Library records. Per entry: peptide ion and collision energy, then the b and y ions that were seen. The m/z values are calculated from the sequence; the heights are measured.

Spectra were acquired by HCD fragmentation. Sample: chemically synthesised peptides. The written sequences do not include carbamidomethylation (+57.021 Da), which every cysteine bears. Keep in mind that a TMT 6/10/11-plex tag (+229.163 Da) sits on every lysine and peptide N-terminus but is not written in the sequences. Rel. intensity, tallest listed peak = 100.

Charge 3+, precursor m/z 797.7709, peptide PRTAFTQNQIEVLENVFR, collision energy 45
(175.119,100) "y1"
(573.317,78) "b8^2"
(1005.536,78) "y8"
(876.494,66) "y7"
(535.299,63) "y4"
(777.425,57) "y6"
(516.295,56) "b7^2"
(1118.620,51) "y9"
(637.346,47) "b9^2"
(1145.626,36) "b8"
(664.341,35) "y5"
(903.525,31) "b6"
(322.187,25) "y2"
(1031.583,23) "b7"
(452.266,22) "b6^2"
(802.477,22) "b5"
(1246.679,20) "y10"
(623.843,17) "y10^2"
(655.409,16) "b4"
(421.256,15) "y3"
(401.742,14) "b5^2"
(328.208,12) "b4^2"
(758.409,12) "b11^2"
(292.690,10) "b3^2"
(559.814,9) "y9^2"
(1273.685,9) "b9"
(483.324,8) "b2"
(242.166,7) "b2^2"
(693.888,7) "b10^2"
(1360.722,7) "y11"
(1488.781,3) "y12"

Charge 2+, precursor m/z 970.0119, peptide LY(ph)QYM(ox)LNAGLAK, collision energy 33
(376.276,100) "y1"
(447.313,69) "y2"
(343.254,53) "b1"
(617.418,52) "y4"
(688.456,44) "y5"
(802.498,38) "y6"
(714.343,33) "b3"
(877.406,32) "b4"
(586.284,31) "b2"
(915.582,26) "y7"
(560.397,18) "y3"
(1024.441,12) "b5"
(1137.525,8) "b6"
(1062.618,7) "y8"
(1251.568,7) "b7"
(1492.711,6) "b10"
(1563.748,6) "b11"
(1225.681,5) "y9"
(1322.605,5) "b8"
(1353.740,4) "y10"
(1596.769,4) "y11"
(1379.627,3) "b9"

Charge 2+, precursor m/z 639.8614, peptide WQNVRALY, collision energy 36
(658.351,100) "b3"
(457.264,90) "b5^2"
(863.473,73) "y7"
(544.308,47) "b2"
(757.419,46) "b4"
(549.325,44) "b7^2"
(416.250,39) "b1"
(492.782,31) "b6^2"
(182.081,29) "y1"
(735.415,26) "y6"
(295.165,13) "y2"
(522.303,12) "y4"
(621.372,11) "y5"